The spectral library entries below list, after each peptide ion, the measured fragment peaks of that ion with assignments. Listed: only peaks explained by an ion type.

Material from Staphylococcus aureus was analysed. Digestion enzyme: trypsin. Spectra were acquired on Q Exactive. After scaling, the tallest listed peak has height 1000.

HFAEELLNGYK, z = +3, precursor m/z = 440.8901
120.081; 39 <F immonium>
129.102; 113 <y1-H2O>
130.086; 73 <y1-NH3>
136.075; 190 <Y immonium>
147.113; 166 <y1>
172.071; 87 <internal NG>
191.117; 23 <internal FA-CO>
199.180; 48 <internal LL-CO>
219.113; 48 <internal FA>
227.175; 19 <internal LL>
228.134; 69 <internal LN>
241.082; 52 <internal EE-H2O>
257.139; 261 <a2>
259.092; 20 <internal EE>
285.134; 620 <b2>
285.155; 109 <internal LNG>
289.152; 24 <y5-NH3^2>
292.165; 36 <y2-H2O>
297.665; 27 <y5^2>
310.175; 164 <y2>
335.134; 160 <internal NGY>
338.161; 349 <b3-H2O>
348.155; 34 <internal FAE>
356.171; 234 <b3>
367.197; 347 <y3>
448.218; 38 <internal LNGY>
457.218; 73 <a4>
464.213; 334 <y4-NH3>
467.205; 65 <b4-H2O>
477.197; 36 <internal FAEE>
481.240; 878 <y4>
485.214; 481 <b4>
577.296; 132 <y5-NH3>
586.261; 191 <a5>
594.324; 823 <y5>
596.245; 102 <b5-H2O>
614.255; 1000 <b5>
699.345; 161 <a6>
707.407; 174 <y6>
709.328; 102 <b6-H2O>
727.339; 454 <b6>
836.451; 29 <y7>
840.424; 22 <b7>
Assignment confidence: almost certain